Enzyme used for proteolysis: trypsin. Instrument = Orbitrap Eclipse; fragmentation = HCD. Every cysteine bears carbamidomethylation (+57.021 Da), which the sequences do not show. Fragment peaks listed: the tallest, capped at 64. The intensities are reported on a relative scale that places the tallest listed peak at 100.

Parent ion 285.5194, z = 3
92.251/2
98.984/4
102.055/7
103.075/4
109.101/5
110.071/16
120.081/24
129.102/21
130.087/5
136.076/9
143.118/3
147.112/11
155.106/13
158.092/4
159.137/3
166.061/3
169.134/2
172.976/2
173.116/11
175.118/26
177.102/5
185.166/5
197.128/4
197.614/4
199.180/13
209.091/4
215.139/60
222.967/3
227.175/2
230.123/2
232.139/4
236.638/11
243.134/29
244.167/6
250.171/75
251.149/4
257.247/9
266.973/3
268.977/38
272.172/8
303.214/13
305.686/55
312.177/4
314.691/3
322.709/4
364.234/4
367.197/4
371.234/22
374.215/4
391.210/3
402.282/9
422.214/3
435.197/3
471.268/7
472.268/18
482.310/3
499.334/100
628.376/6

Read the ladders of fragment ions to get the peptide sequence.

A neutral mass of 853.536 Da follows from the precursor at m/z 285.5194 with charge 3+.

y ions: C-terminus first, starting mass water plus a proton (19.018):
y1 175.118: +156.100 = R
y2 303.214: +128.096 = K
y3 402.282: +99.068 = V
y4 499.334: +97.052 = P
y5 628.376: +129.042 = E
Gap from the last y ion to MH+: 226.17 = perhaps L/I + L/I

The steps fix [gap 226.17]EPVKR, where a mass stands for residues that they leave open.

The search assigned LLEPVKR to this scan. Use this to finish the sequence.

226.17 = LL (calculated 226.168)
Its calculated mass is 853.539 Da, and the precursor gives 853.536.

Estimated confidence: secure
Annotation:
m/z 499.33: y4
m/z 250.17: y4^2
m/z 215.14: internal-LE-CO
m/z 305.69: y5-H2O^2
m/z 243.13: internal-LE
m/z 175.12: y1
m/z 371.23: y6^2
m/z 199.18: a2
m/z 303.21: y2
m/z 402.28: y3
m/z 102.06: Imm-E
m/z 628.38: y5
m/z 197.13: internal-PV
m/z 158.09: y1-NH3
m/z 482.31: y4-NH3
m/z 314.69: y5^2
m/z 227.18: b2
m/z 169.13: internal-PV-CO